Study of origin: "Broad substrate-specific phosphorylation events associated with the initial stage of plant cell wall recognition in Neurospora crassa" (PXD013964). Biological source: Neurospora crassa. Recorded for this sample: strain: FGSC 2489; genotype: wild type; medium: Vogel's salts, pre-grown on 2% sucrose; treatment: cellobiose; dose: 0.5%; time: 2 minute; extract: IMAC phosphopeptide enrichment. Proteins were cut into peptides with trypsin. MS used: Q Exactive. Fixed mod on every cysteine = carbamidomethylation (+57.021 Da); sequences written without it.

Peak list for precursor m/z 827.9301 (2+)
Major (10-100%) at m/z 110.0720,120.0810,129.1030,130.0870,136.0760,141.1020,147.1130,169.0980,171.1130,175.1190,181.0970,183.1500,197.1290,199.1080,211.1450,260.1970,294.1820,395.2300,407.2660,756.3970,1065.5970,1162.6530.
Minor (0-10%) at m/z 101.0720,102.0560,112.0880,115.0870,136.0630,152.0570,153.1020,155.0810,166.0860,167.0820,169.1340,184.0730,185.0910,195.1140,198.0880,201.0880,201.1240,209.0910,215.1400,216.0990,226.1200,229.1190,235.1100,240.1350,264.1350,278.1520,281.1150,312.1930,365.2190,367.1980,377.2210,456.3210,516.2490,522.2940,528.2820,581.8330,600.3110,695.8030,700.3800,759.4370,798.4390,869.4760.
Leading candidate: TPIT(+79.97)PPVAYLDFLK
Estimated probability: 0.95
Lower-ranked matches: -
Calculated mass: 1653.8419 Da; Mass error: +2.3 ppm; Explained intensity: 67%; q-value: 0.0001; From protein: Uncharacterized protein (NCU03035, Q7SDH3); Position in protein: 83-96; Species: Neurospora crassa; Residues the ladder does not order: T1-P2, P6-V7, Y9-L10
Annotation:
* 147.1130 = y1+
* 260.1970 = y2+
* 407.2660 = y3+
* 522.2940 = y4+
* 798.4390 = y6+
* 869.4760 = y7+
* 1065.5970 = y9+
* 1162.6530 = y10+
* 581.8330 = y10++
* 199.1080 = b2+
* 312.1930 = b3+
* 129.1030 = y1-H2O+
* 130.0870 = y1-NH3+
* 181.0970 = b2-H2O+
* 294.1820 = b3-H2O+
* 395.2300 = b4-H3PO4+
* 759.4370 = b8-H3PO4+
* 171.1130 = a2+
* 169.1340 = PV-CO internal
* 183.1500 = PI-CO internal
* 195.1140 = PP internal
* 197.1290 = PV internal
* 201.1240 = LD-CO internal
* 211.1450 = PI internal
* 229.1190 = LD internal
* 235.1100 = AY internal
* 365.2190 = PPVA internal
* 528.2820 = PPVAY internal
* 120.0810 = immonium F
* 136.0760 = immonium Y